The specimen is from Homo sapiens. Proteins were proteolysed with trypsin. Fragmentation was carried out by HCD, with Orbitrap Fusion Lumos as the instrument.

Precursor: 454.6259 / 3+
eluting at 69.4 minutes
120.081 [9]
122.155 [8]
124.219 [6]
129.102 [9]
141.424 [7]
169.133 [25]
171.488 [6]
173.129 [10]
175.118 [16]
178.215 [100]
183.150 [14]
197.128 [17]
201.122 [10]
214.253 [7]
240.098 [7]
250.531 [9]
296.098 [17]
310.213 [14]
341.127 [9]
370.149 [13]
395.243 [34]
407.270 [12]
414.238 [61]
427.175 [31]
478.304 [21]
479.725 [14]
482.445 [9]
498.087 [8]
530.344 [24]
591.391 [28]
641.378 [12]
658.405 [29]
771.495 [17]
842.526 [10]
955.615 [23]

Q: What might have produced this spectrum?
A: LPPVLAIQLK[GG]R - very strong, 99%

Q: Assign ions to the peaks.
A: 175.118 -> y1, 183.150 -> a2, 310.213 -> internal-PVL, 407.270 -> b4, 478.304 -> y7++, 530.344 -> y3, 591.391 -> b6, 641.378 -> y4-NH3, 658.405 -> y4, 771.495 -> y5, 842.526 -> y6, 955.615 -> y7